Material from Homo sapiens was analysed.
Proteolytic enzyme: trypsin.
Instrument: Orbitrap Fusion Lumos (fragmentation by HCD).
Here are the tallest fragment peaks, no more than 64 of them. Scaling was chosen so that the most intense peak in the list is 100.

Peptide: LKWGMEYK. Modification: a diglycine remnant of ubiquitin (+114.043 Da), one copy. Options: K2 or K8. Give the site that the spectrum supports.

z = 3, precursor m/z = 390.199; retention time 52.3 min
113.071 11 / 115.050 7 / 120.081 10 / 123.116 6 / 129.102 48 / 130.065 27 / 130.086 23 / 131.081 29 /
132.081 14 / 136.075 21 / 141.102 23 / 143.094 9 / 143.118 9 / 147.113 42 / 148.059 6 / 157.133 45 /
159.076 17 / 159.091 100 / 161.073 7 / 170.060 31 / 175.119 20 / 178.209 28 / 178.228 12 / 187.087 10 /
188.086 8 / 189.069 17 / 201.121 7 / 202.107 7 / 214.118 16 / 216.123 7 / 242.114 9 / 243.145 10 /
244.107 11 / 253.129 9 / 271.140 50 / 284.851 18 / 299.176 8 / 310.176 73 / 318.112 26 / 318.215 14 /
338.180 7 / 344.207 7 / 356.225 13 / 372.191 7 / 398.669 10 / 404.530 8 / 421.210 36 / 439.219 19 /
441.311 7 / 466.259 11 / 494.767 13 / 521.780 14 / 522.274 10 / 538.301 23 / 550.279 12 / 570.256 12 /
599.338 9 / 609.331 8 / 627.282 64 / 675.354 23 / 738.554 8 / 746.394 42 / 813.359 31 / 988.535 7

It is on K2, making the peptide LK(+114.04)WGMEYK. K2, not K8, is consistent with y1 at 147.113, y2 at 310.176 and y5 at 627.282.

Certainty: 0.99
Peak identities: 147.113 [y1], 310.176 [y2], 439.219 [y3], 570.256 [y4], 627.282 [y5], 813.359 [y6], 356.225 [b2], 599.338 [b4], 129.102 [y1-H2O], 130.086 [y1-NH3], 421.210 [y3-H2O], 398.669 [y6-NH3^2+], 318.112 [internal-GME], 136.075 [imm. Y], 159.091 [imm. W]